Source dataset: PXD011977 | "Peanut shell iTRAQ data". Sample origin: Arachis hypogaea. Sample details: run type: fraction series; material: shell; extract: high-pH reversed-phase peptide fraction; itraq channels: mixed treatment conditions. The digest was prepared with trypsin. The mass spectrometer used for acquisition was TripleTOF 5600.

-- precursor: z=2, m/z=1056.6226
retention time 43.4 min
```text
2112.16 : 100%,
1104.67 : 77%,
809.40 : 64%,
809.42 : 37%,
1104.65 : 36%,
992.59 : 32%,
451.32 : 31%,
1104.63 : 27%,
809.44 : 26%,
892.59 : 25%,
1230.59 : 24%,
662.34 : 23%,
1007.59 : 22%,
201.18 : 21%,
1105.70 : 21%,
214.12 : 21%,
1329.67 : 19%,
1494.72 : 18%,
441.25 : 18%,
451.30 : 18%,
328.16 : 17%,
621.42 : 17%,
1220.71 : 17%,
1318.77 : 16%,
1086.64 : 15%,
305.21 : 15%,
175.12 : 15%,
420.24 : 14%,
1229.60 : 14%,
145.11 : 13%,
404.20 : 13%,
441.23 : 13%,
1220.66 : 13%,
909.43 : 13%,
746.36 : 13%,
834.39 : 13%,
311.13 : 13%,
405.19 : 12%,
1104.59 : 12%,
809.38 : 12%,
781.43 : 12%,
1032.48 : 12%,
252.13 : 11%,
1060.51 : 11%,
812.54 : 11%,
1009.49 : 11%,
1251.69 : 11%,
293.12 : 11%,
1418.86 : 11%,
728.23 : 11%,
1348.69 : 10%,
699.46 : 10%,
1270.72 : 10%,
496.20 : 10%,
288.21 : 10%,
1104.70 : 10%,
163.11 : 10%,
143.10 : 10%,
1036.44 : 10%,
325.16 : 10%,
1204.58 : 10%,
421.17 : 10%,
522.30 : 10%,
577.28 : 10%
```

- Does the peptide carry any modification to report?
  Yes. What should be reported: an iTRAQ 8-plex tag on K17.

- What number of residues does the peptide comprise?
  A total of 17 residues.

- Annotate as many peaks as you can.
  451.32 y1 +K(+304.21), 992.59 y6, 1105.70 y7 +L, 1220.71 y8 +D, 1418.86 y10 +VV, 214.12 b2 +NV, 328.16 b3 +N, 441.25 b4 +L, 311.13 b3-NH3

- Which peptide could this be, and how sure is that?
  NVNLPGVVVDLPTLTEK(+304.21)
Confidence: 0.99

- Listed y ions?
  y1, y6, y7, y8 and y10.

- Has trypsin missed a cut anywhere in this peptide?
  There are none.